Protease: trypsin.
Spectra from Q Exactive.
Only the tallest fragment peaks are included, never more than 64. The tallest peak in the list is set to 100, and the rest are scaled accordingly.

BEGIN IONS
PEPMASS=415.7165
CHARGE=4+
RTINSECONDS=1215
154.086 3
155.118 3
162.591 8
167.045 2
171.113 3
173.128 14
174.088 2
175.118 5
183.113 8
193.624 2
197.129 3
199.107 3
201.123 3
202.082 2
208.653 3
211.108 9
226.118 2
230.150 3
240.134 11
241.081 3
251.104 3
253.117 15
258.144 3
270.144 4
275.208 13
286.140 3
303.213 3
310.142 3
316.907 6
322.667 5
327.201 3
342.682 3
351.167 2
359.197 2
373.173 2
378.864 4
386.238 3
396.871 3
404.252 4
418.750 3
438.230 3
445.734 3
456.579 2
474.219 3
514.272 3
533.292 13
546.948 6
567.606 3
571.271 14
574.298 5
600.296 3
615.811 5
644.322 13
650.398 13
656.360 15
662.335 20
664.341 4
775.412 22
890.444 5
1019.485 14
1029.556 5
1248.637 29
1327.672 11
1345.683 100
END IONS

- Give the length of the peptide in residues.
  Number of residues: 14.

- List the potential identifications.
  NSLPTKEDIEEEKK (0.99)

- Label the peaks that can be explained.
  275.208	y2
404.252	y3
533.292	y4
662.335	y5
775.412	y6
890.444	y7
445.734	y7(2+)
1019.485	y8
574.298	y9(2+)
1248.637	y10
1345.683	y11
202.082	b2
386.238	y3-H2O
193.624	y3-H2O(2+)
258.144	y4-H2O(2+)
644.322	y5-H2O
322.667	y5-H2O(2+)
615.811	y10-H2O(2+)
1327.672	y11-H2O
664.341	y11-H2O(2+)
174.088	a2
171.113	internal PT-CO
173.128	internal SL-CO
183.113	internal SL-H2O
199.107	internal PT
201.123	internal SL
230.150	internal TK
327.201	internal PTK
373.173	internal KED
474.219	internal TKED
571.271	internal PTKED

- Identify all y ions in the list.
  y2, y3, y4, y5, y6, y7, y8, y9, y10 and y11.